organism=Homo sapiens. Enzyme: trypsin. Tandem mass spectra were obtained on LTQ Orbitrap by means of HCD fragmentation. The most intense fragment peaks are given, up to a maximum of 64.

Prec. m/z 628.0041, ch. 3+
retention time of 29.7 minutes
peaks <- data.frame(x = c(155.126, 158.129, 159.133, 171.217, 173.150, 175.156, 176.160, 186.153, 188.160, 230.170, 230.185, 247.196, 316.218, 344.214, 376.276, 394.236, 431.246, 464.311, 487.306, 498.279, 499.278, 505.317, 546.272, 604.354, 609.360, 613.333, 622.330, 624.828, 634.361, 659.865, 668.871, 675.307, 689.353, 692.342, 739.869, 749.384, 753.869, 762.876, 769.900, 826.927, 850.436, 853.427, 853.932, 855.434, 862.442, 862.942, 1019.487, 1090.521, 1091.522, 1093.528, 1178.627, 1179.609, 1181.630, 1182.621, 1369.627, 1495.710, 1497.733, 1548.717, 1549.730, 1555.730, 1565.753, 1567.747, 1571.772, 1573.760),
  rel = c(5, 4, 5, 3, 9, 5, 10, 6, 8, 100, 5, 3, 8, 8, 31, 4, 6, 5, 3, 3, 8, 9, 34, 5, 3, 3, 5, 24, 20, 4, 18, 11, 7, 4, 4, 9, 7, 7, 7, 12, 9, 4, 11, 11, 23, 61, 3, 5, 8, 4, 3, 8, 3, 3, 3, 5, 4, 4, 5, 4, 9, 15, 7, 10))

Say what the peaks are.
376.276	y1
505.317	y2
634.361	y3
749.384	y4
850.436	y5
604.354	y6 2+
668.871	y7 2+
769.900	y9 2+
344.214	b1
431.246	b2
546.272	b3
675.307	b4
624.828	b7 2+
689.353	b8 2+
753.869	b9 2+
487.306	y2-H2O
659.865	y7-H2O 2+
316.218	a1
622.330	precursor-NH3 3+
230.170	tag ion

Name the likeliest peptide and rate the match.
[+229.1629]-NSDEK[+229.1629]TDEEK[+229.1629] [secure, 99%]

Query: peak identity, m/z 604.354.
The ion observed at m/z 604.354 is y6 2+. It represents the last 6 residues (KTDEEK), charge 2+.

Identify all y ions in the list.
y1, y2, y3, y4, y5, y6, y7 and y9.

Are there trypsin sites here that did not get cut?
The enzyme failed to cut after K5, giving a count of 1.